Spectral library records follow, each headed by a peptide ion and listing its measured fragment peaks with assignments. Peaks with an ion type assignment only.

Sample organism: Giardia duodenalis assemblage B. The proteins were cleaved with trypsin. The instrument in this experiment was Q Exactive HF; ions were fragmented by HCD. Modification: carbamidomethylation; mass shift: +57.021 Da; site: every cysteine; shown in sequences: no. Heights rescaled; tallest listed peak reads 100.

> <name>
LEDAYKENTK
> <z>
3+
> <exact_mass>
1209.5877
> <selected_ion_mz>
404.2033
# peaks
84.0450[22%] (imm(E-H2O))
84.0815[39%] (imm(K-NH3))
86.0971[100%] (imm(L/I))
102.0555[28%] (imm(E))
116.0706[9%] (y_2-NH3(2+))
129.1025[92%] (y_1-H2O)
130.0866[15%] (y_1-NH3)
136.0756[52%] (imm(Y))
147.1127[29%] (y_1)
215.1386[20%] (a_2)
427.2248[14%] (y_7(2+))
484.7369[12%] (y_8(2+))
491.2497[10%] (y_4)
540.2540[27%] (y_9-H2O(2+))
549.2573[9%] (y_9(2+))
619.3406[22%] (y_5)
//
Certainty: 0.99